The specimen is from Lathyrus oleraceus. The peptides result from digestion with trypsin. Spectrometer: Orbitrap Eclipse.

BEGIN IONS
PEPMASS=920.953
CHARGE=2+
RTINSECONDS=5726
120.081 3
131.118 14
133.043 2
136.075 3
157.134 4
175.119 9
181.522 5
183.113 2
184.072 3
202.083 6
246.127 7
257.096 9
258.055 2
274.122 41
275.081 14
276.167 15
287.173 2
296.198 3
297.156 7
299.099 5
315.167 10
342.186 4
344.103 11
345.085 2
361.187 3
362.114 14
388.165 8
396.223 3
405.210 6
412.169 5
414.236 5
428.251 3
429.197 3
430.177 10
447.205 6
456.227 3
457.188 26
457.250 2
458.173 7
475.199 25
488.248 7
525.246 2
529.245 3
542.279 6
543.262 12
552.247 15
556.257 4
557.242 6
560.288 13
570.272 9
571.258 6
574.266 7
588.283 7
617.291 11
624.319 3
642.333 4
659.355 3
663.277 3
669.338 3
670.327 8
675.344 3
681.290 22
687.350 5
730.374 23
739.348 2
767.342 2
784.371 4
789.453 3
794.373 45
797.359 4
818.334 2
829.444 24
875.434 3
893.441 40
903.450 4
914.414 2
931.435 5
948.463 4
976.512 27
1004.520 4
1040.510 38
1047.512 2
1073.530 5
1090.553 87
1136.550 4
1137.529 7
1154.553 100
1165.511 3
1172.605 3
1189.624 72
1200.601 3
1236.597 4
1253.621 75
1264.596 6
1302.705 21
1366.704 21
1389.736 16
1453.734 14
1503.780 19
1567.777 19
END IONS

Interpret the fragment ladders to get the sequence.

In neutral form, the 2+ precursor at m/z 920.953 has a mass of 1839.891 Da.

Beginning at water plus a proton (19.018), read the y ions from the C-terminus:
y1 175.119: +156.101 = R
y2 276.167: +101.048 = T
y3 405.210: +129.043 = E
y4 552.247: +147.037 = M(+15.99)
y5 681.290: +129.043 = E
y6 794.373: +113.083 = L/I
y7 893.441: +99.068 = V
y8 1040.510: +147.069 = F
y9 1154.553: +114.043 = N
y10 1253.621: +99.068 = V
y11 1366.704: +113.083 = L/I
y12 1453.734: +87.030 = S
y13 1567.777: +114.043 = N
From the final y ion to the full peptide (MH+): 273.12 = a gap that may be C(+57.02) + L/I, or S + W (this step gives no order)

b ladder from the N-terminus, baseline proton = 1.007:
b2 274.122: +273.115 = a gap that may be C(+57.02) + L/I, or S + W (this step gives no order)
b3 388.165: +114.043 = N
b4 475.199: +87.034 = S
b5 588.283: +113.084 = L/I
b6 687.350: +99.067 = V
b8 948.463: +261.113 = a gap that may be F + N (this step gives no order)

These singly charged ions give only part of the sequence: (273.115 Da)NSLVNFVLEM(ox)ETR. L = Leu or Ile.

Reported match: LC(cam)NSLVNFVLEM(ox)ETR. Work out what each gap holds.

273.115 = LC(cam) (calculated 273.115)
The whole peptide comes to 1839.886 Da, against 1839.891 measured.

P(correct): 99%
Peak assignments:
  175.119 y1
  276.167 y2
  405.210 y3
  552.247 y4
  681.290 y5
  794.373 y6
  893.441 y7
  1040.510 y8
  1154.553 y9
  1253.621 y10
  1366.704 y11
  1453.734 y12
  1567.777 y13
  274.122 b2
  388.165 b3
  475.199 b4
  588.283 b5
  687.350 b6
  948.463 b8
  488.248 y4-CH4SO
  617.291 y5-CH4SO
  663.277 y5-H2O
  730.374 y6-CH4SO
  829.444 y7-CH4SO
  875.434 y7-H2O
  976.512 y8-CH4SO
  1090.553 y9-CH4SO
  1136.550 y9-H2O
  1137.529 y9-NH3
  1189.624 y10-CH4SO
  1236.597 y10-NH3
  1302.705 y11-CH4SO
  675.344 y11-NH3(2+)
  1389.736 y12-CH4SO
  1503.780 y13-CH4SO
  457.188 b4-H2O
  458.173 b4-NH3
  570.272 b5-H2O
  571.258 b5-NH3
  669.338 b6-H2O
  670.327 b6-NH3
  784.371 b7-NH3
  931.435 b8-NH3
  246.127 a2
  447.205 a4
  560.288 a5
  659.355 a6
  184.072 NS-H2O internal
  202.083 NS internal
  275.081 C(cam)N internal
  297.156 NSL-H2O internal
  315.167 NSL internal
  344.103 C(cam)NS-H2O internal
  361.187 VNF internal
  362.114 C(cam)NS internal
  414.236 NSLV internal
  120.081 imm(F)
  133.043 imm(C(cam))